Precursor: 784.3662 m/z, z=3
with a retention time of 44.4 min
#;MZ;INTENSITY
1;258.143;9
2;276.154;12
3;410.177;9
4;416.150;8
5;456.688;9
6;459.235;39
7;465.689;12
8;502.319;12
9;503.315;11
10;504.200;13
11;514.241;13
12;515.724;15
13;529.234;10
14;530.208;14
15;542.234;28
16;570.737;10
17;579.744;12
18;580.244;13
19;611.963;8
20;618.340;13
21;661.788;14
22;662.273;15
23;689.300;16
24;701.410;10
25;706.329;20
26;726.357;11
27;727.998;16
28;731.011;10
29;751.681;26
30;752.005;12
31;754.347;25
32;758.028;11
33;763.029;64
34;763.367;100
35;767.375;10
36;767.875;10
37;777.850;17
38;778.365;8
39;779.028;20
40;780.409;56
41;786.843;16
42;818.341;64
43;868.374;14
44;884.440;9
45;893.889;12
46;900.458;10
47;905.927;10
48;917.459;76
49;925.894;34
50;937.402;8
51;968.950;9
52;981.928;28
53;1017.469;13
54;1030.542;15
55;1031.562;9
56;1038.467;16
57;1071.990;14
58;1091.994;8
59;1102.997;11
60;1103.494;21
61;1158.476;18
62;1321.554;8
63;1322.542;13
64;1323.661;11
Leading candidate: VAM[Oxidation]SHFEPNEYIHYDLLEK - 0.99
Theoretical neutral mass: 2350.0940 Da | Error: -7.3 ppm | Matched intensity: 62% | Backbone bonds with an ion: 12 of 18 | Neutral mass: 2350.077 Da | Stretches of unproven order: V1-M3, S4-H5, P8-E10, Y14-D15
Explained peaks: 276.154 [y2 +EK], 502.319 [y4 +LL], 780.409 [y6 +YD], 917.459 [y7 +H], 459.235 [y7 2+], 1030.542 [y8 +I], 767.375 [y12 2+], 1017.469 [y16 2+], 542.234 [b5], 689.300 [b6 +F], 818.341 [b7 +E], 1158.476 [b10 +PNE], 579.744 [b10 2+], 1321.554 [b11 +Y], 981.928 [b16 2+], 1038.467 [b17 2+ +L], 1102.997 [b18 2+ +E], 258.143 [y2-H2O], 763.367 [y6-NH3], 754.347 [b7-CH4SO], 570.737 [b10-H2O 2+], 514.241 [a5], 763.029 [precursor-CH4SO 3+], 778.365 [precursor-H2O 3+], 416.150 [int HYD], 504.200 [int PNEY], 529.234 [int IHYD], 580.244 [b10 2+ isotope], 767.875 [y12 2+ isotope], 1103.494 [b18 2+ isotope]

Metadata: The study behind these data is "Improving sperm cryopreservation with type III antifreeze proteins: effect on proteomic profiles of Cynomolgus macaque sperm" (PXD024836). The sample: organism: Macaca fascicularis; material: sperm. Proteolysis: trypsin. Acquisition was done on timsTOF Pro.